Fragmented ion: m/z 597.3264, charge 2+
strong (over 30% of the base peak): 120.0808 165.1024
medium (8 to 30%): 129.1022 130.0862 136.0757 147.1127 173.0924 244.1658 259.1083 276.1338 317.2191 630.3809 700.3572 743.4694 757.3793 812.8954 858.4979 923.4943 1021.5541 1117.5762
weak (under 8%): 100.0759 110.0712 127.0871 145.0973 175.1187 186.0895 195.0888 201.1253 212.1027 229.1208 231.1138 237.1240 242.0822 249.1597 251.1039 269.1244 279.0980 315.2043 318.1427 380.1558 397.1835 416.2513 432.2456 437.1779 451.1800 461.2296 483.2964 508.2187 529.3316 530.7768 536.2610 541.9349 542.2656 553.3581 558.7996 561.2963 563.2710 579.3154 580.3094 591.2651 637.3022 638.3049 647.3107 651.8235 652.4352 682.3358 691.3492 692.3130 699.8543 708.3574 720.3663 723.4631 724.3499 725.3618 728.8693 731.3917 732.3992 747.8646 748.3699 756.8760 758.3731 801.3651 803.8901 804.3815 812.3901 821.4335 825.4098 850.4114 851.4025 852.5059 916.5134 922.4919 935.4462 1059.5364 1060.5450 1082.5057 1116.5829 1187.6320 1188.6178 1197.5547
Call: ATYDLTITAPK, firm
PTMs: none; Formula: C54H88N12O18; Intensity explained: 24%; Protein: Aminopeptidase N (Celly_0857, F0RD02); Protein's organism: Cellulophaga lytica; Neutral mass: 1192.638 Da
Marked peaks: 129.1022 is y1-H2O; 130.0862 is y1-NH3; 136.0757 is imm Y; 145.0973 is a2; 147.1127 is y1; 173.0924 is b2; 244.1658 is y2; 315.2043 is y3; 318.1427 is b3-H2O; 416.2513 is y4; 451.1800 is b4; 529.3316 is y5; 630.3809 is y6; 647.3107 is b6-H2O; 743.4694 is y7; 858.4979 is y8; 1021.5541 is y9

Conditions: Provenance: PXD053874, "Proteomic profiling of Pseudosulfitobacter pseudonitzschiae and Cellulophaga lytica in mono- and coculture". The study covers Cellulophaga lytica and Pseudosulfitobacter pseudonitzschiae. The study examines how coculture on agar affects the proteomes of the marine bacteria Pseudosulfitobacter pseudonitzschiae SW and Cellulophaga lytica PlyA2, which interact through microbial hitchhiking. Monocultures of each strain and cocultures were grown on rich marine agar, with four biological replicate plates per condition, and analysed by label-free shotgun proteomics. The sample: material: cells from agar colonies; medium: RMAR agar (1.2% agar). The sample was digested using trypsin. The fragmentation method was HCD, and the measurements were made on Orbitrap Exploris 480.